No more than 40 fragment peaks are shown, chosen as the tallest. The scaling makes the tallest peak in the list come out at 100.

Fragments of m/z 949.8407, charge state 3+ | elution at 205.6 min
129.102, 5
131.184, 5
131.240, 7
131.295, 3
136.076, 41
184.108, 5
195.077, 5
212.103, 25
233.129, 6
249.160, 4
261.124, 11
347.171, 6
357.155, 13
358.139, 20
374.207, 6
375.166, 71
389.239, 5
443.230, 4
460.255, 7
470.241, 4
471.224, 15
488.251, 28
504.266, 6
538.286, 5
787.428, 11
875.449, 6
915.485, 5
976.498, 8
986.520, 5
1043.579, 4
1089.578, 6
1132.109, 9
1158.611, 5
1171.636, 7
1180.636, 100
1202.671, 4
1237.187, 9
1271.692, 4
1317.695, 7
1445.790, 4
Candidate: NPYLPPETITYLKDILTSNGIDIEK
Chance of being right: 99%
Elemental formula: C130H207N29O42
Monoisotopic mass: 2846.4953 Da
Error: +1.7 ppm
Bond coverage: 12 of 24
Species: Mus musculus
Precursor neutral mass: 2846.500 Da
Identified fragments:
m/z 129.10: y1-H2O
m/z 136.08: imm(Y)
m/z 184.11: a2
m/z 195.08: b2-NH3
m/z 212.10: b2
m/z 233.13: PY-CO internal
m/z 261.12: PY internal
m/z 347.17: a3
m/z 357.16: b3-H2O
m/z 358.14: b3-NH3
m/z 374.21: PYL internal
m/z 375.17: b3
m/z 389.24: y3
m/z 460.26: a4
m/z 470.24: b4-H2O
m/z 471.22: b4-NH3
m/z 488.25: b4
m/z 504.27: y4
m/z 538.29: PPETI internal
m/z 875.45: y8
m/z 976.50: y9
m/z 1089.58: y10
m/z 1132.11: y20 2+
m/z 1171.64: y21-H2O 2+
m/z 1180.64: y21 2+
m/z 1202.67: y11
m/z 1237.19: y22 2+
m/z 1317.70: y12
m/z 1445.79: y13

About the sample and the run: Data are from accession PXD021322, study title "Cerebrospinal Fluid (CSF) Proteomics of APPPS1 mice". Sample organism: Mus musculus. Sample conditions: material: cerebrospinal fluid; time: adult. Digestion: trypsin. For these measurements the instrument was Q Exactive and fragmentation was done by HCD.